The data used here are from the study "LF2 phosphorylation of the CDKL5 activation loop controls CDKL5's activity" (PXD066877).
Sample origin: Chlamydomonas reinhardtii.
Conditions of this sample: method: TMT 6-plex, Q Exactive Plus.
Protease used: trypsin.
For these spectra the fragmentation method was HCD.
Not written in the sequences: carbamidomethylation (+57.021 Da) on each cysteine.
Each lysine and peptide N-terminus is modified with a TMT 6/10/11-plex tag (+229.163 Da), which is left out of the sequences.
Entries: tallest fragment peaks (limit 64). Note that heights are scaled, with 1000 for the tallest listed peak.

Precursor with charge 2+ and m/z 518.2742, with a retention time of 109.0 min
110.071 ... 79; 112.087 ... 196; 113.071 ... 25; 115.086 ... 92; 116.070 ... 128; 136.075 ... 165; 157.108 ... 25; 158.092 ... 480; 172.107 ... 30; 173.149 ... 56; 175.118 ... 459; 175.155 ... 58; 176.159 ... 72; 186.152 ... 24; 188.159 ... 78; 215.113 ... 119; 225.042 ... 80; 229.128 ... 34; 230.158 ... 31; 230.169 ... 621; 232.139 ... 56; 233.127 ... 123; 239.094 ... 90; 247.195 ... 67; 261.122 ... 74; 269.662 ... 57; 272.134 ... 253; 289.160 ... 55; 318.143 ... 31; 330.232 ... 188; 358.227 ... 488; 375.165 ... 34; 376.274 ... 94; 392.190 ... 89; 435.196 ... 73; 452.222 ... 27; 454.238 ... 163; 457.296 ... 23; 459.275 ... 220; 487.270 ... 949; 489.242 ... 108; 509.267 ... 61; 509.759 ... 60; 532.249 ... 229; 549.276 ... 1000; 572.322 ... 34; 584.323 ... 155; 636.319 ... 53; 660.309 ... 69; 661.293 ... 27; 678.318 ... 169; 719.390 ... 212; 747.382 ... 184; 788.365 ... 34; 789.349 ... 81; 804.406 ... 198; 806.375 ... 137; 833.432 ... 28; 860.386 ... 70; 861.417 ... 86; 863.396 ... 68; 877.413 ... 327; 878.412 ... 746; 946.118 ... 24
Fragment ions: y1 175.118, y2 232.139, y3 289.160, y4 452.222, y5 549.276, y6 678.318, b1 358.227, b2 487.270, b3 584.323, b4 747.382, b5 804.406, y1-H2O 157.108, y1-NH3 158.092, y2-NH3 215.113, y3-NH3 272.134, y4-NH3 435.196, y5-NH3 532.249, y6-H2O 660.309, y6-NH3 661.293, a1 330.232, a2 459.275, a4 719.390, precursor-H2O^2 509.267, precursor-NH3^2 509.759, int. PY-CO 233.127, int. PY 261.122, int. PYG 318.143, int. PYGG 375.165, imm(R-NH3) 112.087, imm(Y) 136.075, tag ion 230.169
Putative peptide: QEPYGGR
Est. probability: 0.99
Molecular formula: C42[13C]4H71N12[15N]O14; Calculated monoisotopic mass: 1034.5348 Da; Precursor error: -0.9 ppm; Matched intensity: 69%; Bond coverage: 6 of 6; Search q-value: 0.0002; Precursor neutral mass: 1034.534 Da